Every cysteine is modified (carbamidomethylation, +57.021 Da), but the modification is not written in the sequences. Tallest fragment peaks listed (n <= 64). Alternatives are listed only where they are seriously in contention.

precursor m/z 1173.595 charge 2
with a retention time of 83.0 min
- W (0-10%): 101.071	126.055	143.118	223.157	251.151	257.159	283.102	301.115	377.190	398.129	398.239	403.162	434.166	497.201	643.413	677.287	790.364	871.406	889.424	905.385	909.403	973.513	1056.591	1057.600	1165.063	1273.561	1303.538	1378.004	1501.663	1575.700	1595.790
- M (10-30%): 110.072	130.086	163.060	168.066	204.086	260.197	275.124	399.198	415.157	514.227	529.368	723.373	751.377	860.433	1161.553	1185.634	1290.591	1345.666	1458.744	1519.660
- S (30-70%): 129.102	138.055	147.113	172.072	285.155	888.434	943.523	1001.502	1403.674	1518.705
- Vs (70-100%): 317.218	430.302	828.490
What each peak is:
147.11  y1
260.20  y2
317.22  y3
430.30  y4
529.37  y5
643.41  y6
828.49  y8
943.52  y9
1056.59  y10
1185.63  y11
1345.67  y12
1458.74  y13
1595.79  y14
172.07  b2
285.16  b3
398.24  b4
751.38  b7
888.43  b8
1001.50  b9
1161.55  b10
1290.59  b11
1403.67  b12
1518.71  b13
1575.70  b14
909.40  b16^2
129.10  y1-H2O
130.09  y1-NH3
871.41  b8-NH3
1273.56  b11-NH3
1501.66  b13-NH3
257.16  a3
723.37  a7
860.43  a8
973.51  a9
1165.06  parent-NH3^2
223.16  int(HI-CO)
251.15  int(HI)
275.12  int(HH)
301.12  int(N(deam)GQ)
399.20  int(GQNV)
403.16  int(ICE)
415.16  int(N(deam)GQN)
101.07  imm(Q)
110.07  imm(H)
1057.60  y10 isotope
Rank 1: NGLLTDHHICEIN(deam)GQNVIGLK
Posterior probability: 99%
Cleavages seen: 17 of 20
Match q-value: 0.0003
Protein: Syntenin-1 (Sdcbp, O08992)
Protein positions: 231-251
Taxon: Mus musculus

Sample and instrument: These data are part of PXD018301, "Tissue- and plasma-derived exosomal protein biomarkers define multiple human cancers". The study covers Homo sapiens and Mus musculus. Conditions of this sample: strain: Pan02 (pancreatic cancer cell line); material: exosomes from cell culture supernatant; extract: sequential ultracentrifugation, tryptic digest. Digestion of the proteins employed trypsin. Note that fragmentation was by HCD.